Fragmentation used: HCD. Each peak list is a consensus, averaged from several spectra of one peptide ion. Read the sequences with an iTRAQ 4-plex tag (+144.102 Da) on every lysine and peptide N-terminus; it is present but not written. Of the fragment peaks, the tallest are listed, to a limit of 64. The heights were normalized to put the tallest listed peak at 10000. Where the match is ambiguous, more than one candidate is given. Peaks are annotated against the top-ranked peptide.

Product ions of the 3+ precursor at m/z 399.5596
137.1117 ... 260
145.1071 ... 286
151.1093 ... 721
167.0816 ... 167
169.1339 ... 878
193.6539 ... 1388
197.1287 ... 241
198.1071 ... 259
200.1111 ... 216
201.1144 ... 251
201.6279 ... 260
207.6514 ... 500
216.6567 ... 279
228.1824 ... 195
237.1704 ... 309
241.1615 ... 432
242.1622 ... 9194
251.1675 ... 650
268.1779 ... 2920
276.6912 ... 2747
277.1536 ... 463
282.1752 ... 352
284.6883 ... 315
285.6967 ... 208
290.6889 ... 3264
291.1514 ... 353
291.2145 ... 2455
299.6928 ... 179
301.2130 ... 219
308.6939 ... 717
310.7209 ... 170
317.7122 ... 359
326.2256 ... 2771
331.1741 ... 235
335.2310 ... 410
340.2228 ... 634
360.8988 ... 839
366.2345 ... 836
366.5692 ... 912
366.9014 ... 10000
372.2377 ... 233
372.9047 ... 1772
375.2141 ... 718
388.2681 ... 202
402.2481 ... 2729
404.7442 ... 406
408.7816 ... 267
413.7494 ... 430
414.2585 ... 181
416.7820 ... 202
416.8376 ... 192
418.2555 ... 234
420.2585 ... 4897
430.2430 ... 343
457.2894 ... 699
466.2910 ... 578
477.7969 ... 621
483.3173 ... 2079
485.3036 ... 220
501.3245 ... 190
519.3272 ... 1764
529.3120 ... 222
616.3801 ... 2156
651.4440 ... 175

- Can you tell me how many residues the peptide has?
  Length: 7 residues.

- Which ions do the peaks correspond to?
  366.9014 is precursor-H3PO4+++; 242.1622 is b3-H3PO4++; 420.2585 is y2; 290.6889 is b4-H3PO4++; 402.2481 is y2-H2O; 291.2145 is y1; 616.3801 is y4; 483.3173 is b3-H3PO4; 519.3272 is y3; 169.1339 is PV-CO internal; 151.1093 is b1++; 308.6939 is y4++; 340.2228 is b5-H3PO4++; 207.6514 is b2++; 404.7442 is b6-H3PO4++; 291.1514 is b3++; 145.1071 is cleaved tag; 201.6279 is y2-H2O++; 197.1287 is PV internal; 301.2130 is b1; 501.3245 is y3-H2O

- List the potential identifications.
  RLS(ph)PVEK (99%)

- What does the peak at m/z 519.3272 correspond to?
  Identity of m/z 519.3272: y3 - the last 3 residues (VEK), charge 1+.

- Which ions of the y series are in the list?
  y1, y2, y3 and y4.

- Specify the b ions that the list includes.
  b1, b2 and b3.